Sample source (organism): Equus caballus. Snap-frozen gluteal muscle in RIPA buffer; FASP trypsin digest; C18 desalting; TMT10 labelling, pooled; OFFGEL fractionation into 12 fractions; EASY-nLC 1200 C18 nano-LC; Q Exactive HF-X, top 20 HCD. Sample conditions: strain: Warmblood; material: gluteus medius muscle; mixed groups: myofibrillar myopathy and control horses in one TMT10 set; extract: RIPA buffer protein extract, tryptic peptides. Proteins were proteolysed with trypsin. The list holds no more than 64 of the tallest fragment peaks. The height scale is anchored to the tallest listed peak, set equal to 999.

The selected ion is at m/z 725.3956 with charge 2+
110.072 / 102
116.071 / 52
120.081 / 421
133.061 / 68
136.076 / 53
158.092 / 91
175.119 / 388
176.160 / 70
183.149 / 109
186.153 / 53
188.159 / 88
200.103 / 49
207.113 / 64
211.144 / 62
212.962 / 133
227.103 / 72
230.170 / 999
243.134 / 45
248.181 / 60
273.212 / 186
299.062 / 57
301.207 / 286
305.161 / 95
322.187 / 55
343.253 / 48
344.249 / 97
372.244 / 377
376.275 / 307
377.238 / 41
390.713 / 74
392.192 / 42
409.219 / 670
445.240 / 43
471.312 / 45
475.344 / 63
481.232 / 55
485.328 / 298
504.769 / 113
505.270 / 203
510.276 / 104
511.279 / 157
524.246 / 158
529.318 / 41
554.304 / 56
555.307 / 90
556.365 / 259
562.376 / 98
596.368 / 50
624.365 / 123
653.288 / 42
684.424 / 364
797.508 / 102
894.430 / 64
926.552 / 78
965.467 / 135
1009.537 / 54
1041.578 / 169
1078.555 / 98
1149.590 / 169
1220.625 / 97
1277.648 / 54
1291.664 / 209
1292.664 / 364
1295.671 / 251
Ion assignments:
y1	175.119
y2	322.187
y3	409.219
y4	524.246
y5	653.288
y7	894.430
y8	965.467
y9	1078.555
y10	1149.590
b1	301.207
b2	372.244
b3	485.328
b4	556.365
b5	684.424
b6	797.508
b7	926.552
b8	1041.578
y1-NH3	158.092
y2-NH3	305.161
y3-NH3	392.192
a1	273.212
a2	344.249
int(AQ)	200.103
int(LE)	243.134
immonium F	120.081
intact tag	230.170
Best candidate: (tmt)-AALAQLEDSFR
P(correct): 99%
Next best: -
Chemical formula: C61[13C]4H105N16[15N]O20 | Calculated mass: 1448.7826 Da | Error: -4.1 ppm | Bond coverage: 10 of 10 | Protein: Perilipin-4 (PLIN4, A0A3Q2LFC7) | Protein positions: 1255-1265 | Protein's organism: Equus caballus | Order taken from the database: none